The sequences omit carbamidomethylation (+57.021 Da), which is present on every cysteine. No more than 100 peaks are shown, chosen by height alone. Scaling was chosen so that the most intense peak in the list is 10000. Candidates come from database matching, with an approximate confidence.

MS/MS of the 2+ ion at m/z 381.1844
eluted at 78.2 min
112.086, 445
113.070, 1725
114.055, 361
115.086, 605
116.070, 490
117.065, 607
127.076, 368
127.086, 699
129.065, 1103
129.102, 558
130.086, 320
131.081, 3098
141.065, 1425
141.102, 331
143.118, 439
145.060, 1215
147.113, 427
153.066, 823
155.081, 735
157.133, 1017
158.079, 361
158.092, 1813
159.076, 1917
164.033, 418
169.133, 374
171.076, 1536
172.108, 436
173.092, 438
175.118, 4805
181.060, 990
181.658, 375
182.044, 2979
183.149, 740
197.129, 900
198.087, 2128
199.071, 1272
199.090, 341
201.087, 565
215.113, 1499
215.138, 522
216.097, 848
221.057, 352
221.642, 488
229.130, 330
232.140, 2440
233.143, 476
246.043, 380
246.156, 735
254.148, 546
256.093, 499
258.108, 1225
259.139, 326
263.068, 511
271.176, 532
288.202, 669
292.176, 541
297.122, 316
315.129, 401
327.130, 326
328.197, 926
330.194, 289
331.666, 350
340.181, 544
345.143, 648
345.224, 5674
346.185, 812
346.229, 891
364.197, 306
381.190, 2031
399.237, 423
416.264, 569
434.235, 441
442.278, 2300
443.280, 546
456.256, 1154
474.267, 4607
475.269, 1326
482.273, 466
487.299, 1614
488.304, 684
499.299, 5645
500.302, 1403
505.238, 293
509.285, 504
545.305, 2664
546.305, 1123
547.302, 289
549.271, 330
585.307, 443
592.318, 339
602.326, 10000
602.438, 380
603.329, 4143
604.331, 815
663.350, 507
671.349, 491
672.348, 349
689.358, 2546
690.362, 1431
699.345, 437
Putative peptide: DM(+15.99)GPVAR
Assignment confidence: near certain
Monoisotopic mass: 760.3538 Da; Cleavages seen: 5 of 6; Neutral mass: 760.354 Da
Interpreted peaks:
y3	345.224
y5	499.299
y1	175.118
y4	442.278
y1-NH3	158.092
y5 13C	500.302
b2-CH4SO	199.071
y3-NH3	328.197
y3 13C	346.229
y2	246.156
GPV internal	254.148
y4 13C	443.280
b2	263.068
b3-CH4SO	256.093
y4(2+)	221.642
y5-NH3	482.273
imm(R-NH3)	112.086
y2-NH3	229.130
Probable second peptide in the scan: ASGAEIGR (2+, m/z 380.70): b2 159.076, b3 216.097, y2 232.140, y4 474.267, y5 545.305, y6 602.326, y7 689.358

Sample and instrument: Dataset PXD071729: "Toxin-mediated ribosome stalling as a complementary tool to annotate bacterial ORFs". The origin of the sample is Mycobacterium tuberculosis H37Rv. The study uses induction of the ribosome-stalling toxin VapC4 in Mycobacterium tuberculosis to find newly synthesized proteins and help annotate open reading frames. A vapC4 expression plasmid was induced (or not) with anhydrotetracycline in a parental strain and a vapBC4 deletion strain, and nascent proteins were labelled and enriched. Cleaved with trypsin. The mass spectrometer was Orbitrap Eclipse.